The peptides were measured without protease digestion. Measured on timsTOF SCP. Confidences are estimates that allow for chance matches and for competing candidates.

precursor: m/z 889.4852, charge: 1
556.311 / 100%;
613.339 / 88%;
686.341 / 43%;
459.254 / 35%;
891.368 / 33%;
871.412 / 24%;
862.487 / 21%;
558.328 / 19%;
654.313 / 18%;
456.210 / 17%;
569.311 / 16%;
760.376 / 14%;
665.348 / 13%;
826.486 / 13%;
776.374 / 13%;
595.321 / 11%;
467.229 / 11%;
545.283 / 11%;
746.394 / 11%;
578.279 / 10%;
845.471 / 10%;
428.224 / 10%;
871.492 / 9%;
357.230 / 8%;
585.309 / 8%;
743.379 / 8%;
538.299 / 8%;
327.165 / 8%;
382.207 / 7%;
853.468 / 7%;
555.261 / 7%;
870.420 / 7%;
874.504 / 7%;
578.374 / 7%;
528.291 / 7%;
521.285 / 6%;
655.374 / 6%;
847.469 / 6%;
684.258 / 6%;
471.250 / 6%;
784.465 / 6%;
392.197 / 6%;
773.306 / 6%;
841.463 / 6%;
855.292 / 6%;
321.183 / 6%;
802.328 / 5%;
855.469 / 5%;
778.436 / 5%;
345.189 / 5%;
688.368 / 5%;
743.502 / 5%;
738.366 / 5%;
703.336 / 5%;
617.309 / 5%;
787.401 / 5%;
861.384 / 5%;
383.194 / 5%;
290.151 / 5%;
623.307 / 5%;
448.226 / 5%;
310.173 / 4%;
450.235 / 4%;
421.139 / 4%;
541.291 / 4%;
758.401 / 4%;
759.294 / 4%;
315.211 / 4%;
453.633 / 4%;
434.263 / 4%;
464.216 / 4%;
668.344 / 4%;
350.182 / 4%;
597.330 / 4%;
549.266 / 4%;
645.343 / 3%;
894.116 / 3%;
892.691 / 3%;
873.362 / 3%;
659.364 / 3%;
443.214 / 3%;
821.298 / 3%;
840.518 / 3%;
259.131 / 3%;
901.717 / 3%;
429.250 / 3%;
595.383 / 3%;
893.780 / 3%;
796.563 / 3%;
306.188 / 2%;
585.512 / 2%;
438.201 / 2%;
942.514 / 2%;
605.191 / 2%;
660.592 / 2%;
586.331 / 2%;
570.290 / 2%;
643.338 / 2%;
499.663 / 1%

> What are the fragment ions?
459.254 y5, 556.311 y6, 613.339 y7, 776.374 y8, 528.291 b5, 585.309 b6, 686.341 b7, 743.379 b8, 345.189 y4-NH3, 538.299 y6-H2O, 595.321 y7-H2O, 758.401 y8-H2O, 668.344 b7-H2O, 306.188 a3, 871.492 prec-H2O

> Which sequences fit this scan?
LYGPPGTGK
Certainty: confident, 99%